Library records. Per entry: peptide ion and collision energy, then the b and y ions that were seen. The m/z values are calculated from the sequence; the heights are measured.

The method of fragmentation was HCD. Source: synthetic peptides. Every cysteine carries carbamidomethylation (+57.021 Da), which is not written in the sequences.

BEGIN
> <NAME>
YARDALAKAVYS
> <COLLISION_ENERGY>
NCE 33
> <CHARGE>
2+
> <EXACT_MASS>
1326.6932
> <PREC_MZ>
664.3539
#MZ,INTENSITY,annotation
235.108,20,b2
269.113,270,y2
368.182,10,y3
391.209,30,b3
445.248,150,b8^2+
480.767,999,b9^2+
506.236,50,b4
530.301,400,b10^2+
567.314,20,y5
577.273,50,b5
611.833,70,b11^2+
690.357,200,b6
761.394,539,b7
889.489,280,b8
960.526,130,b9
1059.595,80,b10
END

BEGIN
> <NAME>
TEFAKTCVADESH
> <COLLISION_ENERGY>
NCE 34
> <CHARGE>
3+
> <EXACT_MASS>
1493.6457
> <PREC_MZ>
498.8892
#MZ,INTENSITY,annotation
156.077,999,y1
231.098,230,b2
243.109,170,y2
329.146,30,y6^2+
372.151,70,y3
378.166,20,b3
487.178,90,y4
523.732,120,y9^2+
558.215,170,y5
559.251,90,y10^2+
632.785,70,y11^2+
657.284,60,y6
817.315,70,y7
918.362,140,y8
1046.457,30,y9
END

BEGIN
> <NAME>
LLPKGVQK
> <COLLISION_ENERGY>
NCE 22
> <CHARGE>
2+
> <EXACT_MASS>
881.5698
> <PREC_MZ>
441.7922
#MZ,INTENSITY,annotation
147.113,30,y1
227.175,350,b2
328.708,999,y6^2+
385.250,80,y7^2+
431.261,30,y4
559.356,20,y5
656.409,889,y6
736.472,20,b7
END

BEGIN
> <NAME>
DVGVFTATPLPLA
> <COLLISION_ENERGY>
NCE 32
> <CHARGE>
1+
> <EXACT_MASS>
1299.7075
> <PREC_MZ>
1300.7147
#MZ,INTENSITY,annotation
203.139,30,y2
215.103,50,b2
272.124,190,b3
300.192,999,y3
371.193,180,b4
413.276,60,y4
510.329,130,y5
518.261,80,b5
611.376,50,y6
690.346,60,b7
791.393,50,b8
END

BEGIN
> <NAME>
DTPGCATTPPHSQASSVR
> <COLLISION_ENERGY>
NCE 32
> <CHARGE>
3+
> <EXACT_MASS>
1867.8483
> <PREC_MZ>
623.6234
#MZ,INTENSITY,annotation
175.119,33,y1
217.082,77,b2
436.223,99,y8^2+
448.251,33,y4
484.749,99,y9^2+
519.289,44,y5
533.275,999,y10^2+
583.799,143,y11^2+
634.323,99,y12^2+
647.347,77,y6
669.842,241,y13^2+
734.379,219,y7
749.857,165,y14^2+
778.368,307,y15^2+
826.894,154,y16^2+
871.438,77,y8
968.491,154,y9
1065.544,395,y10
1166.591,33,y11
1267.639,33,y12
END

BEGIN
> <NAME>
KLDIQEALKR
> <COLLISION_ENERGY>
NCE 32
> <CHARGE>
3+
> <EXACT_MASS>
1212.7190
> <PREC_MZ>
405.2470
#MZ,INTENSITY,annotation
175.119,609,y1
208.653,60,y3^2+
242.186,70,b2
244.171,120,y4^2+
299.682,100,b5^2+
303.214,440,y2
308.692,20,y5^2+
357.213,180,b3
364.203,290,b6^2+
372.722,90,y6^2+
416.298,639,y3
429.264,160,y7^2+
470.297,310,b4
486.777,250,y8^2+
487.335,999,y4
543.319,180,y9^2+
598.356,190,b5
616.378,979,y5
727.398,539,b6
744.436,669,y6
798.436,20,b7
857.520,130,y7
972.547,120,y8
END

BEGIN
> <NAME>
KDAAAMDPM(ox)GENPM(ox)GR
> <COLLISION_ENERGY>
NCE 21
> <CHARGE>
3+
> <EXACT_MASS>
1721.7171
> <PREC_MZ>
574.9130
#MZ,INTENSITY,annotation
232.140,30,y2
238.618,70,y4^2+
295.639,50,y5^2+
386.203,40,b4
388.671,40,y7^2+
400.684,110,b8^2+
457.241,50,b5
474.202,120,b9^2+
476.229,270,y4
502.712,80,b10^2+
510.716,999,y9^2+
567.234,110,b11^2+
568.229,130,y10^2+
588.281,130,b6
590.271,250,y5
624.255,110,b12^2+
633.749,30,y11^2+
669.268,30,y12^2+
703.308,639,b7
719.314,40,y6
776.336,250,y7
923.371,20,y8
947.396,60,b9
1004.418,20,b10
1133.460,20,b11
1247.503,20,b12
END

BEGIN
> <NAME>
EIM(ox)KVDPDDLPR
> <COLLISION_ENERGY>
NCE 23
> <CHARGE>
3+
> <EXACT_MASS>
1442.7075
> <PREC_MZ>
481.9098
#MZ,INTENSITY,annotation
175.119,20,y1
243.134,20,b2
250.645,10,y4^2+
272.172,270,y2
308.158,20,y5^2+
356.685,999,y6^2+
366.683,10,b6^2+
385.256,160,y3
414.198,170,y7^2+
500.283,360,y4
527.780,180,y9^2+
601.298,420,y10^2+
615.310,220,y5
617.333,20,b5
657.840,20,y11^2+
712.362,440,y6
732.360,60,b6
827.389,40,y7
END

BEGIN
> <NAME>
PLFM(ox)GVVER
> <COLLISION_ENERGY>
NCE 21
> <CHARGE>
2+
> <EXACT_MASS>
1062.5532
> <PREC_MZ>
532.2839
#MZ,INTENSITY,annotation
175.119,210,y1
211.144,490,b2
304.162,40,y2
358.213,140,b3
403.230,90,y3
427.215,230,y7^2+
483.758,100,y8^2+
505.248,140,b4
559.320,290,y5
661.338,80,b6
706.355,250,y6
853.424,999,y7
889.449,140,b8
966.508,100,y8
END

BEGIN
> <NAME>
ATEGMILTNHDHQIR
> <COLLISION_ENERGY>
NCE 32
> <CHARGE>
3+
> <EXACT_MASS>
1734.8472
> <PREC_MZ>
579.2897
#MZ,INTENSITY,annotation
173.092,403,b2
175.119,245,y1
288.203,70,y2
359.156,35,b4
403.207,123,y6^2+
416.262,70,y3
460.228,158,y7^2+
510.752,350,y8^2+
553.320,263,y4
567.294,719,y9^2+
623.836,561,y10^2+
668.347,193,y5
689.356,193,y11^2+
717.867,999,y12^2+
782.388,683,y13^2+
805.406,140,y6
832.912,88,y14^2+
919.449,175,y7
1020.497,280,y8
1133.581,140,y9
END